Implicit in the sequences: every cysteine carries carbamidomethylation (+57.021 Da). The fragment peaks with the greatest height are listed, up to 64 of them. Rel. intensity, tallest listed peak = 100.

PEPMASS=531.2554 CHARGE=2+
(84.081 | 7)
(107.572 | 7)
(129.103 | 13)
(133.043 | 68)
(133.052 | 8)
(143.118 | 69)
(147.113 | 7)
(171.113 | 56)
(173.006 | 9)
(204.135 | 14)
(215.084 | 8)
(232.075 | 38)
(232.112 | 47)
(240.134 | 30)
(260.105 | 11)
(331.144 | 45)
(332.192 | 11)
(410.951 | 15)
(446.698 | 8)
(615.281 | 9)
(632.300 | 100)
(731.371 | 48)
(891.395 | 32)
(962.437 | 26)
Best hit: VACVGENGAGK
Reliability: 99%
Theoretical neutral mass: 1060.4971 Da | Error: -0.8 ppm | Intensity explained: 86% | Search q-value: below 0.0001 | Precursor neutral mass: 1060.496 Da | Residues whose order the peaks leave open: G5-N7, G8-A9
Identified fragments:
y1+ 147.113
y2+ 204.135
y4+ 332.192
y7+ 632.300
y8+ 731.371
y9+ 891.395
y10+ 962.437
b2+ 171.113
b3+ 331.144
y1-H2O+ 129.103
a2+ 143.118
internal-AC 232.075
internal-CV-CO 232.112
internal-CV 260.105
imm(K-NH3) 84.081
imm(C(cam)) 133.043

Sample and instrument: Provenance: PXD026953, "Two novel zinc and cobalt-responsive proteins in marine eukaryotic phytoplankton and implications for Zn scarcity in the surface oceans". The sample: organism: Thalassiosira pseudonana; strain: CCMP1335; material: whole cells; treatment: zinc added (no cobalt); time: log phase; medium: EDTA-buffered trace metal seawater medium. Protease used: trypsin. Tandem mass spectra were obtained on Q Exactive.